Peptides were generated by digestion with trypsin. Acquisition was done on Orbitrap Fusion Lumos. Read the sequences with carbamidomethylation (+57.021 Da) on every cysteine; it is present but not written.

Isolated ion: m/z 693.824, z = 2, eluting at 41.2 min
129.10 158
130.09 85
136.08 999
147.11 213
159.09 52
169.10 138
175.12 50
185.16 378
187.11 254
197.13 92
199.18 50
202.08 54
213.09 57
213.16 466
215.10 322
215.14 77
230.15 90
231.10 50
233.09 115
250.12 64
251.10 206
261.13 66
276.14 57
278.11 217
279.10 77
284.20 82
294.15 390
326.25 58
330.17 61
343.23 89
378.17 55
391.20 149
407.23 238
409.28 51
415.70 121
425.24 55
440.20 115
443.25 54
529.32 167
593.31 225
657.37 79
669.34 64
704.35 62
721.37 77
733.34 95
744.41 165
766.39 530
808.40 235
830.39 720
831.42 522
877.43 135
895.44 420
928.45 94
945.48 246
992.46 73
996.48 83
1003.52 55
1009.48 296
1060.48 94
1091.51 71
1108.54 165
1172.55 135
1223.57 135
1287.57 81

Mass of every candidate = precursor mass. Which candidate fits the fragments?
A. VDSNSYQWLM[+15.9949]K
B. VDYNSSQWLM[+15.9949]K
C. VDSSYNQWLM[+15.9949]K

Choice B (VDYNSSQWLM[+15.9949]K). b and y ion matches: 8 for A, 12 for B and 8 for C.

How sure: near certain, 99%
Matched peaks:
y1 147.11
y2 294.15
y3 407.23
y4 593.31
y5 721.37
y6 808.40
y7 895.44
y8 1009.48
y9 1172.55
y10 1287.57
b2 215.10
b3 378.17
y1-18 129.10
y1-17 130.09
y2-64 230.15
y2-18 276.14
y3-64 343.23
y4-64 529.32
y5-64 657.37
y5-17 704.35
y6-64 744.41
y7-18 877.43
y8-64 945.48
y8-17 992.46
y9-64 1108.54
y10-64 1223.57
a2 187.11
imm Y 136.08
imm W 159.09